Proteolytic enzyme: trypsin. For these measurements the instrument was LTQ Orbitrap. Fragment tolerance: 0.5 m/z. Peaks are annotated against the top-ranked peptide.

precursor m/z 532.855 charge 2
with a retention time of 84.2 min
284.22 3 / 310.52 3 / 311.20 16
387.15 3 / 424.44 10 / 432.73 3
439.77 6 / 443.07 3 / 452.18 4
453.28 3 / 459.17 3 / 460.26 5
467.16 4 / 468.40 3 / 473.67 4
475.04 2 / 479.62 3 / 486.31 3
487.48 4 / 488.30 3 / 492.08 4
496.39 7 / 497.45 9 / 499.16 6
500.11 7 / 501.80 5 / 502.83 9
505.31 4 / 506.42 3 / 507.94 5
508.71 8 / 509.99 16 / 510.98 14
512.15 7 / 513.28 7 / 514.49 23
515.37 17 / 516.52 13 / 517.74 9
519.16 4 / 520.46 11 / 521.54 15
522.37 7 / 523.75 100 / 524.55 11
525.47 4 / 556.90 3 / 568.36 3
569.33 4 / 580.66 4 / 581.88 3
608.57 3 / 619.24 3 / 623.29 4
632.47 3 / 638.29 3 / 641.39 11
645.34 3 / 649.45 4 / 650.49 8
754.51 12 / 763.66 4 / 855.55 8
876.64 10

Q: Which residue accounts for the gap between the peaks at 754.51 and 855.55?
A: Spacing 101.04 -> threonine (T), residue mass 101.05.

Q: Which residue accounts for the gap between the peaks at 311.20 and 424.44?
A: It works out to 113.24, which fits leucine or isoleucine (L/I) (residue mass 113.08).

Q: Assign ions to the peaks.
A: y3 at 311.20, y4 at 424.44, y6 at 650.49, y8 at 876.64, b6 at 641.39, b7 at 754.51, b8 at 855.55, y6-H2O at 632.47, b3-H2O at 284.22, precursor-H2O^2 at 523.75

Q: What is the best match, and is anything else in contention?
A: STLLLLLTGK(+6.02)
Confidence: confident, 99%

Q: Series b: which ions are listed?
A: b6, b7 and b8.

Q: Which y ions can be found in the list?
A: y3, y4, y6 and y8.

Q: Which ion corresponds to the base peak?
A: The peak at m/z 523.75 is the ion precursor-H2O^2, which here means the whole peptide after loss of water.

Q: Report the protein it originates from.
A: ATP-binding cassette sub-family F member 1 (Abcf1, Q6P542), residues 657 to 666.